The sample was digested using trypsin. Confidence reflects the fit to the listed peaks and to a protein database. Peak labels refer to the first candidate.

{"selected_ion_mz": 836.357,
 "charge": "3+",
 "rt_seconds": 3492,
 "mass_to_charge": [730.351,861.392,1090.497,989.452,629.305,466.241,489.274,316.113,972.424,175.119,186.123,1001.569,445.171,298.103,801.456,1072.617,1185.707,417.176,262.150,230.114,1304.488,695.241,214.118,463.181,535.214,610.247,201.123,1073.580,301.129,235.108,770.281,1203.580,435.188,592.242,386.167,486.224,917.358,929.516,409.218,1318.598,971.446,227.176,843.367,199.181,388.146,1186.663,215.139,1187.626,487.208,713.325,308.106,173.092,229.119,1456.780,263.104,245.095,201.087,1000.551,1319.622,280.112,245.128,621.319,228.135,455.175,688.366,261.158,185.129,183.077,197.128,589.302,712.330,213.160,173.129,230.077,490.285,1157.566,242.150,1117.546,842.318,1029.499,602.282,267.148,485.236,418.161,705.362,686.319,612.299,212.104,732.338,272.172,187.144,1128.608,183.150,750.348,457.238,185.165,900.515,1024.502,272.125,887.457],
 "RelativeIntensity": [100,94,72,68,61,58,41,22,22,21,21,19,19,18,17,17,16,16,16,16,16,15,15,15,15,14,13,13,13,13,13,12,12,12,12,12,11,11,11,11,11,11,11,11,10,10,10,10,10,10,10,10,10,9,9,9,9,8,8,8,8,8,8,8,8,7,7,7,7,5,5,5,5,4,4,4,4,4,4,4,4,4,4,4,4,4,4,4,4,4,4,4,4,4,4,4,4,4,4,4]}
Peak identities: 175.119 y1 +R, 262.150 y2 +S, 409.218 y3 +F, 466.241 y4 +G, 629.305 y5 +Y, 730.351 y6 +T, 861.392 y7 +M, 989.452 y8 +Q, 1090.497 y9 +T, 1203.580 y10 +L, 1318.598 y11 +D, 201.087 b2 +EA, 316.113 b3 +D, 463.181 b4 +F, 610.247 b5 +F, 770.281 b6 +C[+57.0215], 917.358 b7 +F, 1304.488 b11, 713.325 y6-NH3, 971.446 y8-H2O, 972.424 y8-NH3, 486.224 y8-H2O²⁺, 183.077 b2-H2O, 298.103 b3-H2O, 445.171 b4-H2O, 592.242 b5-H2O, 173.092 a2, 435.188 a4, 187.144 int. LT-CO, 197.128 int. LT-H2O, 201.123 int. DL-CO, 212.104 int. TQ-H2O, 215.139 int. LT, 229.119 int. DL, 230.077 int. ND, 230.114 int. TQ, 235.108 int. FS, 263.104 int. DF, 280.112 int. FC[+57.0215]-CO, 308.106 int. FC[+57.0215], 388.146 int. GTND, 455.175 int. FFC[+57.0215]
Peptide: EADFFC[+57.0215]FGTNDLTQMTYGFSR
Conf.: almost certain
Modifications: carbamidomethylation on C6 | Molecular formula: C111H155N27O36S2 | Monoisotopic mass: 2506.0569 Da | Share of listed intensity explained: 64% | Backbone bonds with an ion: 17 of 20 | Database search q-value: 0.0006 | Measured neutral mass: 2506.049 Da